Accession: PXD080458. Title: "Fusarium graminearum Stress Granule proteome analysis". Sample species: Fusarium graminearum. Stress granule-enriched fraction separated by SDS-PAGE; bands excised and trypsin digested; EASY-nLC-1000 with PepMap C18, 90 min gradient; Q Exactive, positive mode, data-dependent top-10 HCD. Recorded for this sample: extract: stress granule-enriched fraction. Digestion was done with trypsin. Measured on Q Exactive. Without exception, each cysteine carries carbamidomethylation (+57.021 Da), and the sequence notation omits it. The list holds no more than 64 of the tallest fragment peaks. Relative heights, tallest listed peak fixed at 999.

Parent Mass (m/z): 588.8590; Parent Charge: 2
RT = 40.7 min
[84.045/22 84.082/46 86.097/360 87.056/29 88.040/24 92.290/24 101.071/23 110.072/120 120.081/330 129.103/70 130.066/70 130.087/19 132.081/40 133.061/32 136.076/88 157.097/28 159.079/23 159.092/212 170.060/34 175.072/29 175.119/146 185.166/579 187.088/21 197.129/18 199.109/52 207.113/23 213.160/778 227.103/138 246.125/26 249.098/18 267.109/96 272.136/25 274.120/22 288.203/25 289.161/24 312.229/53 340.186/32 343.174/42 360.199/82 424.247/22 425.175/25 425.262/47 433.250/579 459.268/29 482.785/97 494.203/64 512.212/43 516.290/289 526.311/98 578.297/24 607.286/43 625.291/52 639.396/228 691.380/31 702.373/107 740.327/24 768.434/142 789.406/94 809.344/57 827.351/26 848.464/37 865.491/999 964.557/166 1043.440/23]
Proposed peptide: VIVPELTHIR [almost certain]
Modifications: none | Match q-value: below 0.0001 | Species: Gibberella zeae | Order not fixed by the main ion series: V1-I2
Annotation: {"y1": 175.119, "y2": 288.203, "y3": 425.262, "y4": 526.311, "y5": 639.396, "y6": 768.434, "y7": 865.491, "y7++": 433.250, "y8": 964.557, "y8++": 482.785, "b2": 213.160, "b3": 312.229, "y7-NH3": 848.464, "y7-H2O++": 424.247, "a2": 185.166, "int VP": 197.129, "int PE-CO": 199.109, "int PE": 227.103, "int PEL": 340.186, "int PELTH": 578.297, "int PELTHI": 691.380, "E-H2O immonium": 84.045, "L/I immonium": 86.097, "H immonium": 110.072}